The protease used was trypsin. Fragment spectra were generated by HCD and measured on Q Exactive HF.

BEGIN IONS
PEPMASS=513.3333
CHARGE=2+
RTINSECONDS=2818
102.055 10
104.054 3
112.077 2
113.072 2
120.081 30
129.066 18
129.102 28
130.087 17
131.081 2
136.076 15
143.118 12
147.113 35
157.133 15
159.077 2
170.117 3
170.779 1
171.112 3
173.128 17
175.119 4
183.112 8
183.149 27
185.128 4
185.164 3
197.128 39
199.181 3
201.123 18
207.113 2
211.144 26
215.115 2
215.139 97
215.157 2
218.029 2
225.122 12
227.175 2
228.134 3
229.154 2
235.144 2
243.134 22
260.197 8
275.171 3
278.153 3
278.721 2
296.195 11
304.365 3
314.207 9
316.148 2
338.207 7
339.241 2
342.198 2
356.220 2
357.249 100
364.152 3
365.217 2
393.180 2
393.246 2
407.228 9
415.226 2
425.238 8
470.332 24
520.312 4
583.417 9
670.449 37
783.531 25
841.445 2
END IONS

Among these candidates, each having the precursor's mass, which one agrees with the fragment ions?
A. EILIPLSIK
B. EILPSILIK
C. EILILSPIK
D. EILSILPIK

Answer: D
b and y ions with a match: 6 for A, 6 for B, 7 for C and 9 for D.

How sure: confident
What each peak is: 147.11 = y1, 260.20 = y2, 357.25 = y3, 470.33 = y4, 583.42 = y5, 670.45 = y6, 783.53 = y7, 243.13 = b2, 356.22 = b3, 129.10 = y1-18, 130.09 = y1-17, 339.24 = y3-18, 225.12 = b2-18, 338.21 = b3-18, 425.24 = b4-18, 102.06 = a1, 215.14 = a2, 173.13 = LS-28 internal, 183.11 = LS-18 internal, 183.15 = LP-28 internal, 199.18 = IL-28 internal, 201.12 = LS internal, 211.14 = LP internal, 227.18 = IL internal, 296.20 = ILS-18 internal, 314.21 = ILS internal